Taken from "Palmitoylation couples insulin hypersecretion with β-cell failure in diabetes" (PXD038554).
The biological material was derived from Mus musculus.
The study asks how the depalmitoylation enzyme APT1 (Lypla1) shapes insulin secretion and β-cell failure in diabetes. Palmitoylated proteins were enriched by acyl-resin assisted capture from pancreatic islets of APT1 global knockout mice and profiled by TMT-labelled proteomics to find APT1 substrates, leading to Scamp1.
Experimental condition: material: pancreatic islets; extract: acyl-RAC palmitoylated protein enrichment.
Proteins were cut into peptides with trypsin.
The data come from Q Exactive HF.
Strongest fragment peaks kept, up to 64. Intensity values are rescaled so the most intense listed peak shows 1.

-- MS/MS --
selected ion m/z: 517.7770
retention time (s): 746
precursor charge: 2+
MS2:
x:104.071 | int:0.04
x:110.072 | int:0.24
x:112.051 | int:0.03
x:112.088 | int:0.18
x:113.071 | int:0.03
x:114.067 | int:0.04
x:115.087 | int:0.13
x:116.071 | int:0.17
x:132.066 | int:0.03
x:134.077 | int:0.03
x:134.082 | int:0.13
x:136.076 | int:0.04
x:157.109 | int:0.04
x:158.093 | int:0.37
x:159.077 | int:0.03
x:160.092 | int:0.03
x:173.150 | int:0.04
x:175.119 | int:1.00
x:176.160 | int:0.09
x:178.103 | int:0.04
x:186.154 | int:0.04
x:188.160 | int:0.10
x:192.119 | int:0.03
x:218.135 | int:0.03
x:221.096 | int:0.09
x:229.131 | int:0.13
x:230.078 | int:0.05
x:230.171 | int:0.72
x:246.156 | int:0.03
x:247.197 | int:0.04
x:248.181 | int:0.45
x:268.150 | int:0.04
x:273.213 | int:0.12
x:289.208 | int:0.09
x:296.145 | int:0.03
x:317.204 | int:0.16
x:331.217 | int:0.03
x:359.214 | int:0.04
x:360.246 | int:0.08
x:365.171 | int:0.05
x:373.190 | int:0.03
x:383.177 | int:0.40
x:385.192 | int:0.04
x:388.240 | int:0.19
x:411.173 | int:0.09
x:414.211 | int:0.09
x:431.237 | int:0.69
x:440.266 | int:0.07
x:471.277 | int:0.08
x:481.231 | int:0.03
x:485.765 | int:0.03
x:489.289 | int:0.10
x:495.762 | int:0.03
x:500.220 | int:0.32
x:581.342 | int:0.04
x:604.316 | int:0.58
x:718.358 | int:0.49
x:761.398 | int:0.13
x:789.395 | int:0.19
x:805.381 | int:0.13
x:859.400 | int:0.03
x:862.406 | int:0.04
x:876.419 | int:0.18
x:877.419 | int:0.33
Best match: (tmt)-SATDNAAR (almost certain)
Modifications: a TMT 6/10/11-plex tag on the N-terminus
Elemental formula: C38[13C]4H72N13[15N]O16
Calculated monoisotopic mass: 1033.5355 Da
Matched intensity: 57%
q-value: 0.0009
Source protein: NADH dehydrogenase [ubiquinone] iron-sulfur protein 8, mitochondrial (Ndufs8, Q8K3J1)
Location: 52-59
Species: Mus musculus
Fragment ions: 112.09 is immonium R-NH3, 157.11 is y1-H2O, 158.09 is y1-NH3, 175.12 is y1, 229.13 is y2-NH3, 230.08 is internal DN, 230.17 is whole tag, 246.16 is y2, 289.21 is a1, 317.20 is b1, 360.25 is a2, 388.24 is b2, 414.21 is y4-NH3, 431.24 is y4, 471.28 is b3-H2O, 489.29 is b3, 604.32 is b4, 718.36 is b5, 761.40 is a6, 789.40 is b6